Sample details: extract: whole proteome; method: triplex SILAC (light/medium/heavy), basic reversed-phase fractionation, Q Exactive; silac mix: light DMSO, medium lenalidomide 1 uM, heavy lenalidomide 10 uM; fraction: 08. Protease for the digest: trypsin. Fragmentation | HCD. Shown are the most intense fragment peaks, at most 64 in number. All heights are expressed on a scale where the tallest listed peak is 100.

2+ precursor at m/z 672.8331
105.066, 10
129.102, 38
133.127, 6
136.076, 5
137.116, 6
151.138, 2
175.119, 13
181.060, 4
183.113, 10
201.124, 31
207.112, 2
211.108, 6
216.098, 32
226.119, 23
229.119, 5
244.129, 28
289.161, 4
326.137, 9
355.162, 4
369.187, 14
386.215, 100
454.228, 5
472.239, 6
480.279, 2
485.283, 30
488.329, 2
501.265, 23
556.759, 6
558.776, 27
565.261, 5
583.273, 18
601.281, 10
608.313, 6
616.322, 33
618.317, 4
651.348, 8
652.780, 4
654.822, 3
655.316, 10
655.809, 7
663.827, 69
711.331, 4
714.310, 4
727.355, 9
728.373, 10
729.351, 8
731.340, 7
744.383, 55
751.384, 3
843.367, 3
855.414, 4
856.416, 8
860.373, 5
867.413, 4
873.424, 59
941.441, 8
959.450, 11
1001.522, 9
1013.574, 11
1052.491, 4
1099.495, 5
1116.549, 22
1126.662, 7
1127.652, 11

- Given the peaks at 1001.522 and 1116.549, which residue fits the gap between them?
  The residue matching the gap of 115.027 is aspartate (D), residue mass 115.027.

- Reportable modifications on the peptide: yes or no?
  Modifications to report: none.

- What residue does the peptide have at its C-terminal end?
  Residue: arginine (R).

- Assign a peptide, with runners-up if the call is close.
  EVDKEQMVPNR
Conf.: 0.99

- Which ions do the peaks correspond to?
  y1 (175.119), a2 (201.124), b2-H2O (211.108), b2 (229.119), internal-DK (244.129), y2 (289.161), b3-H2O (326.137), y3-NH3 (369.187), y3 (386.215), b4-H2O (454.228), b4 (472.239), y4 (485.283), y8 2+ (501.265), y9 2+ (558.776), b5-H2O (583.273), b5 (601.281), y10 2+ (608.313), y5 (616.322), precursor-H2O 2+ (663.827), b6-H2O (711.331), y6-NH3 (727.355), b6 (729.351), y6 (744.383), b7-NH3 (843.367), y7-H2O (855.414), b7 (860.373), y7 (873.424), b8-H2O (941.441), b8 (959.450), y8 (1001.522), y9 (1116.549)

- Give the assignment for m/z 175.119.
  m/z 175.119 is due to y1, that is, the last residue (R), charge 1+.